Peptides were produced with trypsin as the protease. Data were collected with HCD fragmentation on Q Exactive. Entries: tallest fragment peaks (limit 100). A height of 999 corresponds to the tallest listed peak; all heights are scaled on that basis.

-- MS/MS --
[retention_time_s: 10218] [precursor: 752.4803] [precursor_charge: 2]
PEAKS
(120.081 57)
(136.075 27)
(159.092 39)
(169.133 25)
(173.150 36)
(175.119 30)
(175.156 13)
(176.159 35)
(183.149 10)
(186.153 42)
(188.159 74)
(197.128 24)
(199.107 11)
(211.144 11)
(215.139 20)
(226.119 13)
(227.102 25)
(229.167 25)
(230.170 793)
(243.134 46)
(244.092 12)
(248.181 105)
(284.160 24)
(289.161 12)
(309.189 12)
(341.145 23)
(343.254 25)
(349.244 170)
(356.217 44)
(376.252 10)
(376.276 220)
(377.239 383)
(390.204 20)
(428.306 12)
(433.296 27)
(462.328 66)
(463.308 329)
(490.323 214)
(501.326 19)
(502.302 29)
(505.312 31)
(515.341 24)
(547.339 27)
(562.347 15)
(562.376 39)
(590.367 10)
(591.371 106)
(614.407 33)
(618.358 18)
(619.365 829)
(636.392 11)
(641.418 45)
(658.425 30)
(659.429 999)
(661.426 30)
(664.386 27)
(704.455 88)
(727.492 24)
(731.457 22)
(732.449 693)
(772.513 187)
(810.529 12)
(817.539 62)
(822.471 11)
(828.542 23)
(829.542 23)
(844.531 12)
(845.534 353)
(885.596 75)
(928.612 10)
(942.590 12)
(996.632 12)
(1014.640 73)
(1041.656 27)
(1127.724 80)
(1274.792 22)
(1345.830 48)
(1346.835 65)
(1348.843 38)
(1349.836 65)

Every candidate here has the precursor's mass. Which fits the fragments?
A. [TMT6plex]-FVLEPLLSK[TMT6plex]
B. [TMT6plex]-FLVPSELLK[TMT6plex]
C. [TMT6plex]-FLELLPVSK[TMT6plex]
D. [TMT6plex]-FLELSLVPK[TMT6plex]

Option C: [TMT6plex]-FLELLPVSK[TMT6plex].

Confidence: secure, 99%
Matched peaks:
120.081	imm F
169.133	PV-CO internal
183.149	LP-CO internal
197.128	PV internal
211.144	LP internal
215.139	LE-CO internal
230.170	whole tag
243.134	LE internal
284.160	PVS internal
349.244	a1
356.217	LEL internal
376.276	y1
377.239	b1
462.328	a2
463.308	y2
490.323	b2
562.376	y3
591.371	a3
619.365	b3
641.418	y4-H2O
659.429	y4
704.455	a4
732.449	b4
772.513	y5
817.539	a5
845.534	b5
885.596	y6
942.590	b6
996.632	y7-H2O
1014.640	y7
1041.656	b7
1127.724	y8
Another precursor seems to contribute: [TMT6plex]-VVSVLTVVHQDWLNGK[TMT6plex]/3 at m/z 751.44, with b2 428.306, y2 433.296, b3 515.341, y3 547.339, b4 614.407, b5 727.492, b6 828.542